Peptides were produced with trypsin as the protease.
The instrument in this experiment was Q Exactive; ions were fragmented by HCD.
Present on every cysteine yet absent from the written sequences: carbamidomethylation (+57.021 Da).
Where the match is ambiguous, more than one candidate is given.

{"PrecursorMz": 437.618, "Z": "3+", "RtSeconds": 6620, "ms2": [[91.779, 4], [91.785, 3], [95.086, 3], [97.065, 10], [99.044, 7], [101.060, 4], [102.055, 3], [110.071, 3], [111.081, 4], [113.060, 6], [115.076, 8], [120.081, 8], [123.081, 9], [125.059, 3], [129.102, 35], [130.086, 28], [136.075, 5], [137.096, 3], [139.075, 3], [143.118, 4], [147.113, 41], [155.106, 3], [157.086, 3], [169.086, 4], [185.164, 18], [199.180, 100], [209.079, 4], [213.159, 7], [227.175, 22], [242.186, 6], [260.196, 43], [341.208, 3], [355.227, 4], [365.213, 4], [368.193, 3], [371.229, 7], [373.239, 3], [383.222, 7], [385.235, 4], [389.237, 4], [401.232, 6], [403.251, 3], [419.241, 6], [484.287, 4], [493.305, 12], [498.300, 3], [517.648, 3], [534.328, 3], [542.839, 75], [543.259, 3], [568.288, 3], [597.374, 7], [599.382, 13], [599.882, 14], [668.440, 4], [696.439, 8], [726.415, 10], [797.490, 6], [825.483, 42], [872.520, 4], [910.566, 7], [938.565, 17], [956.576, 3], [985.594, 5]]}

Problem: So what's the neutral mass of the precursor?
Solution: By the relation M = (m/z − 1.00728) × 3, M is 1309.832 Da.

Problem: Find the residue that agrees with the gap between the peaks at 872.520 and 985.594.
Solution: Peak-to-peak difference 113.074; matches leucine or isoleucine (L/I), residue mass 113.084.

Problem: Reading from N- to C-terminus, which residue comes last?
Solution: Lysine, symbol K.

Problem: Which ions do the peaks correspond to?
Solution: 147.113 [y1 +K]; 260.196 [y2 +L]; 389.237 [y3 +E]; 872.520 [y7]; 985.594 [y8 +L]; 493.305 [y8++]; 542.839 [y9++ +V]; 599.382 [y10++ +I]; 227.175 [b2 +LI]; 129.102 [y1-H2O]; 130.086 [y1-NH3]; 242.186 [y2-H2O]; 371.229 [y3-H2O]; 534.328 [y9-NH3++]; 199.180 [a2]; 185.164 [internal IV-CO]; 213.159 [internal IV]; 484.287 [internal VLDR]; 498.300 [internal LDRL]; 102.055 [imm. E]; 599.882 [y10++ isotope]

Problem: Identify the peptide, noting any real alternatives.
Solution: LIVLDRLVELK
How sure: almost certain, 99%
Runners-up: none found

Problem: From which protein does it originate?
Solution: Coatomer subunit beta (Copb1, Q9JIF7), residues 299 to 309.

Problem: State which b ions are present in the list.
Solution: b2.